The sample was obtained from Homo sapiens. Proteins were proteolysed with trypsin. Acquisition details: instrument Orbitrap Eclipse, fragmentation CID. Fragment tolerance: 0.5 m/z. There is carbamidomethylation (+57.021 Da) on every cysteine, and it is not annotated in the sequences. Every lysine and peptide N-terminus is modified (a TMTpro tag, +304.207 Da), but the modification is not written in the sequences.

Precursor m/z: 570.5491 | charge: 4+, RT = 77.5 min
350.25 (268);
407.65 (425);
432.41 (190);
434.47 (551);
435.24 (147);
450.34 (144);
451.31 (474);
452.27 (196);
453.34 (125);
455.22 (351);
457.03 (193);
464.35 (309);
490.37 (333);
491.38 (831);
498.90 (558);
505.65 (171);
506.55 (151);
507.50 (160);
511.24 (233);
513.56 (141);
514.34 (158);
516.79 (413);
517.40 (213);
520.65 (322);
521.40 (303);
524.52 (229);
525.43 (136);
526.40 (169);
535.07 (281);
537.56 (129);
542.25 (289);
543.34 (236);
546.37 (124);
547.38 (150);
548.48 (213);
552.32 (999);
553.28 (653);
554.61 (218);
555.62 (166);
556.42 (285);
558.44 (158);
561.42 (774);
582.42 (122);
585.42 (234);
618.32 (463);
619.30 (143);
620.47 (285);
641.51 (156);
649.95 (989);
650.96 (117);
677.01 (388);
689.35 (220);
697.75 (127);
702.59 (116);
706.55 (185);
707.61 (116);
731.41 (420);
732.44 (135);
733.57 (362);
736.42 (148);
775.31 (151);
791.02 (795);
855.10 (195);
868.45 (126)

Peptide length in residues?
15 amino acid residues.

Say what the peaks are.
432.41: y3 +QER | 618.32: y4 +W | 731.41: y5 +L | 868.45: y6 +H | 491.38: y7++ +I | 620.47: y9++ +EE | 677.01: y10++ +L | 733.57: y11++ +L | 791.02: y12++ +D | 855.10: y13++ +Q | 434.47: b1 +E | 350.25: b3++ +HQ | 464.35: b5++ +DL | 585.42: b7++ +LE | 649.95: b8++ +E | 706.55: b9++ +I | 619.30: y4 13C | 732.44: y5 13C

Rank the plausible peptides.
EHQDLLEEIHLWQER, almost certain, 99%

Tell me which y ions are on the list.
y3, y4, y5, y6, y7, y9, y10, y11, y12 and y13.

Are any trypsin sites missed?
None were missed.